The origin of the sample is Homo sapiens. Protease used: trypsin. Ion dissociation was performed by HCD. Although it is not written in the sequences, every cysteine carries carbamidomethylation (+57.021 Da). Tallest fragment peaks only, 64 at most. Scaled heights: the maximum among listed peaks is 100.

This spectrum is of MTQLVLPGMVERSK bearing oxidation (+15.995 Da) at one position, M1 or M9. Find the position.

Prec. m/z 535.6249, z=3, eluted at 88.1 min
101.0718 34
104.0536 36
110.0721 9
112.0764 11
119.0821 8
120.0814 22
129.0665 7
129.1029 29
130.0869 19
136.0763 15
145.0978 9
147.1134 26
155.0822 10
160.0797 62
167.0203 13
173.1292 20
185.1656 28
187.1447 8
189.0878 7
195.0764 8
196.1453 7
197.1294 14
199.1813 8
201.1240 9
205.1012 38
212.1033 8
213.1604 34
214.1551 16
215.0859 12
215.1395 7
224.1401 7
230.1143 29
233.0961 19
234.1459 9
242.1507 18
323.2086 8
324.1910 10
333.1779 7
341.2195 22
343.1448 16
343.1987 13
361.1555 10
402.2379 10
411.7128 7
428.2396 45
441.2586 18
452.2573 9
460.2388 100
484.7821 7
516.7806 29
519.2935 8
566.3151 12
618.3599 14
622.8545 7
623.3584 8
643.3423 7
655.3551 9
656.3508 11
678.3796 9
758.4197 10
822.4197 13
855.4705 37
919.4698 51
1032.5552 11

The modification is located at M9, i.e. MTQLVLPGM[Oxidation]VERSK. Take y8^2 at 460.2388, y9^2 at 516.7806 and y8 at 919.4698: this evidence fits M9 and not M1.

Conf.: 99%
Fragment annotation: imm. Q at 101.07, imm. M at 104.05, y1-H2O at 129.10, y1-NH3 at 130.09, y1 at 147.11, a2 at 205.10, b2-H2O at 215.09, b2 at 233.10, y2 at 234.15, internal-QLV at 341.22, b3-H2O at 343.14, internal-TQL at 343.20, b3 at 361.16, y7^2 at 411.71, y8-CH4SO^2 at 428.24, y8^2 at 460.24, y9-CH4SO^2 at 484.78, y9^2 at 516.78, y4 at 519.29, y10^2 at 566.32, y5 at 618.36, y11^2 at 622.85, y11^2 iso1 at 623.36, y12-NH3^2 at 678.38, y7-CH4SO at 758.42, y7 at 822.42, y8-CH4SO at 855.47, y8 at 919.47, y9 at 1032.56